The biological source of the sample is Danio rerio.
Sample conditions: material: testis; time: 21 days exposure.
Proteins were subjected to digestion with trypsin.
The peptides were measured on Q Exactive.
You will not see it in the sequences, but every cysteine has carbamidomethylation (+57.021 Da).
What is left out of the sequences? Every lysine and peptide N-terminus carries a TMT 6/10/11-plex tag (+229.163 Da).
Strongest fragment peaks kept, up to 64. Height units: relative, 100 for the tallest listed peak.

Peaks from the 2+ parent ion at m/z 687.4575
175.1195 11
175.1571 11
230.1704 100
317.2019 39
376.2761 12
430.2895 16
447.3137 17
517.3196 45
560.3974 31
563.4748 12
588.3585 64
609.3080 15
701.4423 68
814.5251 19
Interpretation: SISALIIAK, 0.99
Formula: C58[13C]8H118N12[15N]2O16; Precursor error: -4.0 ppm; Matched intensity: 89%; Protein's organism: Danio rerio; Precursor neutral mass: 1372.900 Da; Order not shown by the fragments: none
Matched peaks:
230.1704: cleaved tag
701.4423: b5
588.3585: b4
517.3196: b3
317.2019: b1
560.3974: y3
814.5251: b6
447.3137: y2
430.2895: b2
376.2761: y1